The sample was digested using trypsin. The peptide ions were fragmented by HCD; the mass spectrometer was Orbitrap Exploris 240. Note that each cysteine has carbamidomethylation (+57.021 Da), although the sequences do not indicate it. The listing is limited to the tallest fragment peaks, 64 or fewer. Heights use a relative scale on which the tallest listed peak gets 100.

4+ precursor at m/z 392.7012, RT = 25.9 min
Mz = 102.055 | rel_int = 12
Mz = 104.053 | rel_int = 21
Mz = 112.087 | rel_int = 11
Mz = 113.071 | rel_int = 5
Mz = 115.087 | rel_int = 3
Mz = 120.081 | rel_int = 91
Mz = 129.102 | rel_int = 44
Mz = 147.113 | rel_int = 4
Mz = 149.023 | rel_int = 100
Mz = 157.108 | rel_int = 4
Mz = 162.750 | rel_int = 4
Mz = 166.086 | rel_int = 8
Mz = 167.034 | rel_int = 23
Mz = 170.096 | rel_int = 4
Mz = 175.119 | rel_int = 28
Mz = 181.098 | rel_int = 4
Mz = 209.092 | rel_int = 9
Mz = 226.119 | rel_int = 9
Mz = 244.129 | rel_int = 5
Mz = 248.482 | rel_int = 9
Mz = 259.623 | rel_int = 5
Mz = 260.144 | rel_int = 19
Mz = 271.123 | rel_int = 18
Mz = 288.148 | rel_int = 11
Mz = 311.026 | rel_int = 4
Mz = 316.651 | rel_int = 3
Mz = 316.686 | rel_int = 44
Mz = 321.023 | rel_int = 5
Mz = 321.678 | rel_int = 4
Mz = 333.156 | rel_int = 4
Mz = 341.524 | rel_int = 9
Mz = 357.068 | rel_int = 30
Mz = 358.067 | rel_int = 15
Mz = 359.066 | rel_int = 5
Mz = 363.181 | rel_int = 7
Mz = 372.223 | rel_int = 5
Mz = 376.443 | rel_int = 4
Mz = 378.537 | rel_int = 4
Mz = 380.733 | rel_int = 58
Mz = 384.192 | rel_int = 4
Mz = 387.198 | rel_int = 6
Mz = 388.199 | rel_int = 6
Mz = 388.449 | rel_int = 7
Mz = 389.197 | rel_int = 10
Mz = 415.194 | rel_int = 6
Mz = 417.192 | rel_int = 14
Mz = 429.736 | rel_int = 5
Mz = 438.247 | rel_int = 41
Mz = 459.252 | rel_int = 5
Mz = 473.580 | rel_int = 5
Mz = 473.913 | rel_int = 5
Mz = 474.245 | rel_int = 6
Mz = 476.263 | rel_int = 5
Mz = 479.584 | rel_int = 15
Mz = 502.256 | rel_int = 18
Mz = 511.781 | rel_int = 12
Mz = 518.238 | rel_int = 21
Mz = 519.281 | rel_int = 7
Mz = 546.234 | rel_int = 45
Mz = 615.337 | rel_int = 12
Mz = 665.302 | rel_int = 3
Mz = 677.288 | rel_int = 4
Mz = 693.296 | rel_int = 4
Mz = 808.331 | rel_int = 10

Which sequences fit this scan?
MREEFDKIGMRR (0.99)

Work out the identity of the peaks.
  102.055 E immonium
  104.053 M immonium
  112.087 R-NH3 immonium
  120.081 F immonium
  157.108 y1-H2O
  175.119 y1
  244.129 internal DK
  260.144 y4++
  271.123 b2-NH3
  288.148 b2
  316.686 y5++
  341.524 y8+++
  372.223 y6-NH3++
  380.733 y6++
  388.199 prec-H2O++++
  388.449 prec-H2O++++ M+1
  389.197 a3
  415.194 internal REE
  417.192 b3
  429.736 y7-NH3++
  438.247 y7++
  479.584 y11+++
  502.256 y4-NH3
  511.781 y8++
  518.238 a4
  519.281 y4
  546.234 b4
  615.337 y5-NH3
  693.296 b5
  808.331 b6

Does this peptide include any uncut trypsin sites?
Missed cleavages: 3; C-terminal to R2, K7 and R11.